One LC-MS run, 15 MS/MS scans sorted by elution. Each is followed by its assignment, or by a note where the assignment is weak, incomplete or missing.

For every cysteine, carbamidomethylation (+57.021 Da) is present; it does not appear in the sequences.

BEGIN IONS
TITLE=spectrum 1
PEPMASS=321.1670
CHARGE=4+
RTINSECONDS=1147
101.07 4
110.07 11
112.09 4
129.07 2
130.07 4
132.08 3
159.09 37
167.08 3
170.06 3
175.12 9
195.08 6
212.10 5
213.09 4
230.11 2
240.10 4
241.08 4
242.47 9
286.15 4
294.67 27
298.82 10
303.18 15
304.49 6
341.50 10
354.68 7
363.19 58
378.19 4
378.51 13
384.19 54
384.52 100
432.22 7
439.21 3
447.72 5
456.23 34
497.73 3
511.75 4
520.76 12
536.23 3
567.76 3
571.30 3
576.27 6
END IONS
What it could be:
* IQEWHREQR - very strong
Matched intensity: 52% | Bond coverage: 7 of 8 | Observed mass: 1280.639 Da | Residues whose order the peaks leave open: I1-Q2
Assigned peaks: [(363.19, "y_5^2"), (159.09, "immonium W"), (456.23, "y_6^2"), (294.67, "y_4^2"), (303.18, "y_2"), (520.76, "y_7^2"), (110.07, "immonium H"), (175.12, "y_1"), (242.47, "y_5^3"), (354.68, "y_5-NH3^2"), (432.22, "y_3"), (576.27, "y_8-NH3^2"), (304.49, "y_6^3"), (447.72, "y_6-NH3^2"), (112.09, "immonium R-NH3"), (511.75, "y_7-H2O^2"), (286.15, "y_2-NH3"), (101.07, "immonium Q"), (571.30, "y_4-NH3")]

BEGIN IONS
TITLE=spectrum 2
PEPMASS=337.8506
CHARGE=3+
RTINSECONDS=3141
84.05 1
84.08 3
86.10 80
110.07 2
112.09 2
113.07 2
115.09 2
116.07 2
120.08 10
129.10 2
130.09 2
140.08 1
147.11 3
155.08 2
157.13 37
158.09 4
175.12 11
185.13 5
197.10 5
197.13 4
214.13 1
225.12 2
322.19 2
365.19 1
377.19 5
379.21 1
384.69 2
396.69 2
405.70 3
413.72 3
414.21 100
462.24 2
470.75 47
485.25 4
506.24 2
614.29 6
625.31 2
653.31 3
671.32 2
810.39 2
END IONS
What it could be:
* ALGREYFR - very strong
Matched intensity: 87% | Bond coverage: 6 of 7 | Observed mass: 1010.530 Da | Residues whose order the peaks leave open: G3-R4
Assigned peaks: [(414.21, "y_6^2"), (86.10, "immonium L/I"), (470.75, "y_7^2"), (157.13, "a_2"), (175.12, "y_1"), (120.08, "immonium F"), (614.29, "y_4"), (185.13, "b_2"), (377.19, "y_5-NH3^2"), (158.09, "y_1-NH3"), (485.25, "y_3"), (405.70, "y_6-NH3^2"), (322.19, "y_2"), (112.09, "immonium R-NH3"), (506.24, "internal GREY"), (462.24, "y_7-NH3^2"), (810.39, "y_6-NH3"), (214.13, "internal GR"), (84.05, "immonium E-H2O")]

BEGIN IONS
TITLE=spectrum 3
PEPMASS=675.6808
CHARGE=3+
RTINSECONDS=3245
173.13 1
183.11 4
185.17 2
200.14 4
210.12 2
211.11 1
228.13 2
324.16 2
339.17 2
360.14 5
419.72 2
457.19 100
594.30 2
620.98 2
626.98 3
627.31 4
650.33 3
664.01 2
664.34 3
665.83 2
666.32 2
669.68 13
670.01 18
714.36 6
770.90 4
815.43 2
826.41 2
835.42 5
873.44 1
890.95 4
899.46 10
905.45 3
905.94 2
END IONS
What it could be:
* QVQEIQSHMGRLERADK - strong
Matched intensity: 32% | Bond coverage: 5 of 16 | Observed mass: 2024.021 Da | Residues whose order the peaks leave open: Q1-V2, S7-K17
Assigned peaks: [(670.01, "precursor-NH3^3"), (669.68, "precursor-H2O^3"), (899.46, "y_15^2"), (714.36, "y_12^2"), (835.42, "y_14^2"), (770.90, "y_13^2"), (200.14, "a_2"), (650.33, "y_11^2"), (339.17, "b_3-NH3"), (228.13, "b_2"), (210.12, "b_2-H2O"), (873.44, "b_15-H2O^2"), (211.11, "b_2-NH3")]

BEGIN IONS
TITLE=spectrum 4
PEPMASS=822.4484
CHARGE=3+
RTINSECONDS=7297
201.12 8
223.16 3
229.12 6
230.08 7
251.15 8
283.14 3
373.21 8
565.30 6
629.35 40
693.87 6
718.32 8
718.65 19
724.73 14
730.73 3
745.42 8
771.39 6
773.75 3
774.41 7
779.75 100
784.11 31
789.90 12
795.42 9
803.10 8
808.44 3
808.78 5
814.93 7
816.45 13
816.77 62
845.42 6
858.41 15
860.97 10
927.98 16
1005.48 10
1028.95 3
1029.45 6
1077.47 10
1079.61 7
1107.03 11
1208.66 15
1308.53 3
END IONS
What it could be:
* DILLRPELEELRNEHSARFK - strong
Matched intensity: 45% | Bond coverage: 7 of 19 | Observed mass: 2464.323 Da | Residues whose order the peaks leave open: L3-R5, P6-E7, L8-E9, L11-E14, H15-K20
Assigned peaks: [(816.77, "precursor-NH3^3"), (629.35, "y_10^2"), (784.11, "y_19^3"), (927.98, "y_15^2"), (1208.66, "b_10"), (816.45, "precursor-H2O^3"), (860.97, "b_14^2"), (373.21, "y_6^2"), (201.12, "a_2"), (745.42, "y_6"), (1079.61, "b_9"), (814.93, "y_13^2"), (693.87, "y_11^2"), (229.12, "b_2")]

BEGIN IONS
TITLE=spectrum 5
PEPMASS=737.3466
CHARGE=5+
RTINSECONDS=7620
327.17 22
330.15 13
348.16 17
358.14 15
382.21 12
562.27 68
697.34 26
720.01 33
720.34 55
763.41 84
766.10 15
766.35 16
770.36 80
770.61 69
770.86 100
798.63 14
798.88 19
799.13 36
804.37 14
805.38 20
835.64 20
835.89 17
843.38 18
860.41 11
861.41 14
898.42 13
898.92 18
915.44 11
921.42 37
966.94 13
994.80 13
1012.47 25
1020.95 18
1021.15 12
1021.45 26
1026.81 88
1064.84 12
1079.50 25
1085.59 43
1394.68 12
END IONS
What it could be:
* GSTVM(+15.99)IPSYALHHDPQHWSEPEEFQPERFSK - weak
Observed mass: 3681.697 Da
Assigned peaks: [(1026.81, "y_25^3"), (763.41, "y_6"), (720.34, "y_17^3 isotope"), (720.01, "y_17^3"), (697.34, "y_11^2"), (1079.50, "y_17^2"), (327.17, "b_4-H2O"), (805.38, "y_13^2"), (898.92, "y_14^2 isotope"), (348.16, "internal TVM(+15.99)"), (330.15, "internal TVM(+15.99)-H2O"), (966.94, "y_15^2"), (898.42, "y_14^2"), (382.21, "y_6^2")]

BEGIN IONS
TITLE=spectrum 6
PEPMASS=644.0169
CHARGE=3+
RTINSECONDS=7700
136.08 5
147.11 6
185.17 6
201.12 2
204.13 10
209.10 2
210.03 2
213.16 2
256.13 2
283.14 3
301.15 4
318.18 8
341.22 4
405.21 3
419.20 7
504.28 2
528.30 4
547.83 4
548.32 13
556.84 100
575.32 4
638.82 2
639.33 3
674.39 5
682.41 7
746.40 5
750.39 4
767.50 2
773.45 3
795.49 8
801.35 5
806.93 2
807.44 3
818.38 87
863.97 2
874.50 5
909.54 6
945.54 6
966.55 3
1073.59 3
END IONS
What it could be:
* RFDGVQDPRILMAINGK - strong
Matched intensity: 71% | Bond coverage: 6 of 16 | Observed mass: 1929.029 Da | Residues whose order the peaks leave open: R1-D3, G4-D7, P8-A13
Assigned peaks: [(556.84, "y_10^2"), (818.38, "b_7"), (548.32, "y_10-NH3^2"), (204.13, "y_2"), (318.18, "y_3"), (419.20, "b_3"), (682.41, "internal PRILMA"), (147.11, "y_1"), (801.35, "b_7-NH3"), (750.39, "b_13^2"), (301.15, "y_3-NH3"), (806.93, "b_14^2")]

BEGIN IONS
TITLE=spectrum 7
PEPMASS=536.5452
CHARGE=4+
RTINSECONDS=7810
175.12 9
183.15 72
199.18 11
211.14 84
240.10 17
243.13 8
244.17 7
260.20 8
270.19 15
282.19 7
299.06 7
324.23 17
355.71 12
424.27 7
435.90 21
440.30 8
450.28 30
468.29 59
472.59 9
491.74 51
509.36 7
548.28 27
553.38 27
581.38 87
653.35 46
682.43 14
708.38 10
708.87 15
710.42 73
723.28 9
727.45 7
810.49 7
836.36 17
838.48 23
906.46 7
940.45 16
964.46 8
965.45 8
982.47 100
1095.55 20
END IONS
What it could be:
* LTHAGGEQTSIIPVHQVIDK - weak
Observed mass: 2142.152 Da
Assigned peaks: [(982.47, "b_10"), (491.74, "b_10^2"), (653.35, "b_13^2"), (548.28, "b_11^2"), (838.48, "y_7"), (1095.55, "b_11"), (324.23, "internal IIP"), (965.45, "b_10-NH3"), (964.46, "b_10-H2O")]

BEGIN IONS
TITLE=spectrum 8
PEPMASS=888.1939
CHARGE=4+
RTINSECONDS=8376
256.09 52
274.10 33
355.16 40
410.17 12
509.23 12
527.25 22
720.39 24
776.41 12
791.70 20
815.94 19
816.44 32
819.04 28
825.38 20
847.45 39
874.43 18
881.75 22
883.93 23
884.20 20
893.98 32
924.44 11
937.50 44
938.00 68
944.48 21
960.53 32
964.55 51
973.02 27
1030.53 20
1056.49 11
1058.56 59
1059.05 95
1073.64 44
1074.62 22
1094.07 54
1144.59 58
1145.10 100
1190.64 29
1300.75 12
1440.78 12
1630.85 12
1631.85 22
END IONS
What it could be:
* AHSNHTDIISFRGAYHGCSPYTLGLTNVGIYK - weak
Observed mass: 3548.746 Da
Assigned peaks: [(964.55, "y_9"), (883.93, "precursor-NH3^4"), (881.75, "b_24^3"), (1056.49, "b_19^2"), (924.44, "b_17-NH3^2")]

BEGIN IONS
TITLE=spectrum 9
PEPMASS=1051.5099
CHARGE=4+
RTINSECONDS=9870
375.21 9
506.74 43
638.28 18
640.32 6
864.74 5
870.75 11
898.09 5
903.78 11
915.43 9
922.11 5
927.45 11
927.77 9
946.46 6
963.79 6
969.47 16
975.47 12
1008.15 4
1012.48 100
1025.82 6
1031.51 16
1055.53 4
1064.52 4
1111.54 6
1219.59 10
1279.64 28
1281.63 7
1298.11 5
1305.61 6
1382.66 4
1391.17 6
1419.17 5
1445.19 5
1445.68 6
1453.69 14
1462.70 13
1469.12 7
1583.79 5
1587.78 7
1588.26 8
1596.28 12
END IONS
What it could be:
* QSDELALVRQQLSDMRSHVEDGDVAGSPAVPPAEQDPMK - strong
Matched intensity: 75% | Bond coverage: 11 of 38 | Observed mass: 4202.010 Da | Residues whose order the peaks leave open: Q1-D14, M15-D21, G22-D23, P28-A29, P32-D36, P37-K39
Assigned peaks: [(1012.48, "y_9"), (506.74, "y_9^2"), (1279.64, "y_12"), (638.28, "internal PPAEQD"), (1031.51, "b_29^3"), (1453.69, "b_27-H2O^2"), (1462.70, "b_27^2"), (1596.28, "b_30^2"), (975.47, "b_27^3"), (927.45, "b_25^3"), (903.78, "b_24^3"), (870.75, "b_23^3"), (1219.59, "b_21^2"), (915.43, "y_8"), (375.21, "y_3"), (640.32, "y_12^2"), (946.46, "b_26^3"), (1305.61, "b_23^2"), (1111.54, "y_10"), (1419.17, "b_26^2"), (1583.79, "b_14"), (1064.52, "b_30^3")]

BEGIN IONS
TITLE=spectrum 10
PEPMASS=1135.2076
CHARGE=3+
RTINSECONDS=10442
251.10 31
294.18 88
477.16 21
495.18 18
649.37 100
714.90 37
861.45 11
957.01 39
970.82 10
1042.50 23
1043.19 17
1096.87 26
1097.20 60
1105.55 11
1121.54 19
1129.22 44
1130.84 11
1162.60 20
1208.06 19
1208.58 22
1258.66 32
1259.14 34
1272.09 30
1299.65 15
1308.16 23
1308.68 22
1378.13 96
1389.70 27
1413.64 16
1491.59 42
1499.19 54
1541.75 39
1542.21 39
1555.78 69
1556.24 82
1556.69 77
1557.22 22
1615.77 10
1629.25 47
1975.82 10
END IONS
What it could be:
* DYSEMYVTCARDGLNAEGLLRQPDAGNIFK - strong
Matched intensity: 64% | Bond coverage: 15 of 29 | Observed mass: 3402.601 Da | Residues whose order the peaks leave open: S3-E4, T8-D12, G13-E17, G18-R21, P23-D24, G26-N27
Assigned peaks: [(649.37, "y_6"), (1378.13, "b_24^2"), (294.18, "y_2"), (1097.20, "y_29^3 isotope"), (1499.19, "b_27^2"), (1629.25, "b_29^2"), (1129.22, "precursor-H2O^3"), (1491.59, "b_12"), (957.01, "y_18^2"), (714.90, "y_13^2"), (1258.66, "y_23^2"), (251.10, "a_2"), (1272.09, "b_22^2"), (1389.70, "y_25^2"), (1096.87, "y_29^3"), (1308.16, "y_24^2"), (1042.50, "y_28^3"), (477.16, "b_4-H2O"), (1208.06, "b_21^2"), (495.18, "b_4"), (1413.64, "b_25^2"), (1299.65, "y_24-NH3^2"), (861.45, "y_8"), (1975.82, "b_17")]

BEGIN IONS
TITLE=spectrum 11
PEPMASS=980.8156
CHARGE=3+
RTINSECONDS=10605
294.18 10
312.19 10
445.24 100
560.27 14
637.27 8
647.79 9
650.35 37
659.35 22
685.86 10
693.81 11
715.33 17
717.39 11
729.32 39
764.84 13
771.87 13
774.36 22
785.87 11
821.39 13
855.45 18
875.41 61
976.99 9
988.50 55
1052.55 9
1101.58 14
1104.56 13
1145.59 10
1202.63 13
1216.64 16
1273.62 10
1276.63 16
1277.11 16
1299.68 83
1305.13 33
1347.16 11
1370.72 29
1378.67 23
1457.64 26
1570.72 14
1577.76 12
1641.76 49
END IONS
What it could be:
* IAFGGEM(+15.99)DEATRYLAPTILTDVDPNSK - very strong
Matched intensity: 77% | Bond coverage: 14 of 26 | Observed mass: 2939.425 Da | Residues whose order the peaks leave open: I1-A2, G4-D8, E9-R12, D21-V22, P24-K27
Assigned peaks: [(445.24, "y_4"), (1299.68, "y_12"), (875.41, "y_8"), (988.50, "y_9"), (1641.76, "b_15"), (729.32, "b_13^2"), (650.35, "y_12^2"), (1305.13, "y_24^2"), (1370.72, "y_13"), (1457.64, "b_13"), (1378.67, "y_25^2"), (774.36, "y_7"), (1101.58, "y_10"), (1570.72, "b_14"), (560.27, "y_5"), (821.39, "b_15^2"), (1202.63, "y_11"), (1577.76, "b_15-CH4SO"), (785.87, "b_14^2"), (685.86, "y_13^2"), (294.18, "internal PTI-H2O"), (312.19, "internal PTI"), (1052.55, "y_19^2"), (647.79, "b_12^2")]

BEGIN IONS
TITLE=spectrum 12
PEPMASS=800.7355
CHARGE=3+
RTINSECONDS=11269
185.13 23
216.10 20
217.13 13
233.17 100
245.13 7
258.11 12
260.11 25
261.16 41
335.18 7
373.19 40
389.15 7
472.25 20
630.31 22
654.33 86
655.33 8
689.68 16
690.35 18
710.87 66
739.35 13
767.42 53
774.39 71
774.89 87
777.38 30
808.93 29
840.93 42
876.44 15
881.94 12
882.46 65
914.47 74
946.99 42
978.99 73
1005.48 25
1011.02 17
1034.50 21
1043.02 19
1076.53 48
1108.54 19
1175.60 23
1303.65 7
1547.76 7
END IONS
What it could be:
* LAMQEFM(+15.99)ILPVGASSFREAMR - strong
Matched intensity: 53% | Bond coverage: 8 of 20 | Observed mass: 2399.185 Da | Residues whose order the peaks leave open: L1-A2, P10-R21
Assigned peaks: [(654.33, "y_12^2"), (914.47, "y_16^2"), (978.99, "y_17^2"), (710.87, "y_13^2"), (882.46, "y_16-CH4SO^2"), (767.42, "y_14^2"), (1076.53, "b_9-NH3"), (840.93, "y_15^2"), (946.99, "y_17-CH4SO^2"), (808.93, "y_15-CH4SO^2"), (185.13, "b_2"), (1034.50, "y_18-NH3^2"), (216.10, "internal GAS"), (1108.54, "y_19^2"), (1043.02, "y_18^2"), (1011.02, "y_18-CH4SO^2"), (389.15, "internal MQE")]

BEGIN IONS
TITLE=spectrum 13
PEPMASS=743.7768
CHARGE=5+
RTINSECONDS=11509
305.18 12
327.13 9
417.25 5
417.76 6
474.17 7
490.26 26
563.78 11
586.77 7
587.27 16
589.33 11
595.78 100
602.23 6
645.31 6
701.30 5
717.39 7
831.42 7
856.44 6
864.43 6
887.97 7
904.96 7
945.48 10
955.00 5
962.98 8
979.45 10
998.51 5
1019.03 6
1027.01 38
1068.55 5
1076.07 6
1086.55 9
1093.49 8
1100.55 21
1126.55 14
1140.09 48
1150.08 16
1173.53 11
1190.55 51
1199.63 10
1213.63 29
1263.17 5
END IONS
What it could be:
* LLYDLADQLHAAVGASRAAVDAGFVPNDM(+15.99)QVGQTGK - strong
Matched intensity: 71% | Bond coverage: 11 of 35 | Observed mass: 3713.848 Da | Residues whose order the peaks leave open: L1-D21, A22-G23, G32-Q33, T34-K36
Assigned peaks: [(595.78, "y_11^2"), (1190.55, "y_11"), (1140.09, "b_23^2"), (1213.63, "b_24^2"), (490.26, "y_5"), (587.27, "y_11-NH3^2"), (1126.55, "y_11-CH4SO"), (305.18, "y_3"), (589.33, "y_6"), (563.78, "y_11-CH4SO^2"), (1173.53, "y_11-NH3"), (979.45, "y_9"), (327.13, "internal PND"), (1093.49, "y_10"), (586.77, "y_11-H2O^2"), (474.17, "internal PNDM(+15.99)"), (717.39, "y_7"), (1076.07, "b_21^2"), (602.23, "internal PNDM(+15.99)Q"), (864.43, "y_8"), (645.31, "y_12^2"), (701.30, "internal PNDM(+15.99)QV"), (1263.17, "b_25^2")]

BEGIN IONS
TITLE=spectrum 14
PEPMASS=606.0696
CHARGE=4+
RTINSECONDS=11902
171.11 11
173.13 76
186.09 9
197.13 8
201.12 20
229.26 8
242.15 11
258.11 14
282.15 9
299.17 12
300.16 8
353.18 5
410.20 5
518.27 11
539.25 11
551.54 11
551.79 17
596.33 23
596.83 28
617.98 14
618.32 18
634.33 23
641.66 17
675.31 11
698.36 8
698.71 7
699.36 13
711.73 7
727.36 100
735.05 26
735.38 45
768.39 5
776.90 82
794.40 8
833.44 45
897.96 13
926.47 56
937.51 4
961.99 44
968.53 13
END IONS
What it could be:
* SLQGLAGEIVGEVRSHIEENQR - strong
Matched intensity: 72% | Bond coverage: 10 of 21 | Observed mass: 2420.249 Da | Residues whose order the peaks leave open: S1-L2, G4-L5, G11-E12, V13-I17, E18-R22
Assigned peaks: [(727.36, "y_12^2"), (776.90, "y_13^2"), (173.13, "a_2"), (926.47, "y_16^2"), (833.44, "y_14^2"), (961.99, "y_17^2"), (634.33, "y_10^2"), (201.12, "b_2"), (618.32, "y_16^3 isotope"), (641.66, "y_17^3"), (617.98, "y_16^3"), (258.11, "internal AGE"), (897.96, "y_15^2"), (299.17, "internal LQG"), (242.15, "internal LQ"), (675.31, "y_5"), (518.27, "y_13^3"), (171.11, "internal GL"), (282.15, "internal GEI-H2O"), (186.09, "internal QG"), (698.36, "y_19^3"), (300.16, "internal GEI")]

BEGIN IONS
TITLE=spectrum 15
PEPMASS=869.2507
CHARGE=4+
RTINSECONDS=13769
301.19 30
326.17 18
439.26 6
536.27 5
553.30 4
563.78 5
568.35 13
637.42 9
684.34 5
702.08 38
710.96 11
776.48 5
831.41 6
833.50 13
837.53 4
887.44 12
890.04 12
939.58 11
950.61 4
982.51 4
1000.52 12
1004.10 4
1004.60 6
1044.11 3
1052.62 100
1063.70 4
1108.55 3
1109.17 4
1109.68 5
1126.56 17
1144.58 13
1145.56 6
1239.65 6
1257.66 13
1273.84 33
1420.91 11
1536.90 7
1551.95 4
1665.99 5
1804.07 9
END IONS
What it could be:
* VLEDSLTEISGLIPEVLNMFPILLRIPGLPGK - very strong
Matched intensity: 90% | Bond coverage: 17 of 31 | Observed mass: 3472.974 Da | Residues whose order the peaks leave open: V1-E8, S10-G11, P21-I22, R25-I26, P27-L29, P30-K32
Assigned peaks: [(1052.62, "y_19^2"), (702.08, "y_19^3"), (1273.84, "y_12"), (301.19, "y_3"), (326.17, "internal PEV"), (1126.56, "b_11-H2O"), (1144.58, "b_11"), (1257.66, "b_12"), (568.35, "y_6"), (833.50, "y_15^2"), (890.04, "y_16^2"), (887.44, "b_8"), (1000.52, "b_9"), (1420.91, "y_13"), (939.58, "y_17^2"), (710.96, "y_13^2"), (637.42, "y_12^2"), (439.26, "internal IPEV"), (1004.60, "y_18^2 isotope"), (1239.65, "b_12-H2O"), (684.34, "internal PEVLNM"), (1665.99, "y_15"), (776.48, "y_14^2"), (1109.17, "y_20^2"), (553.30, "internal PEVLN"), (837.53, "y_8"), (982.51, "b_9-H2O"), (950.61, "y_9"), (1551.95, "y_14"), (1063.70, "y_10"), (1004.10, "y_18^2"), (1044.11, "y_19-NH3^2")]

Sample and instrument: Organism of origin: Mus musculus. The sample: material: primary hepatocytes; genotype: liver-specific Cluh knockout. Protease for the digest: trypsin. These are HCD spectra acquired on Q Exactive.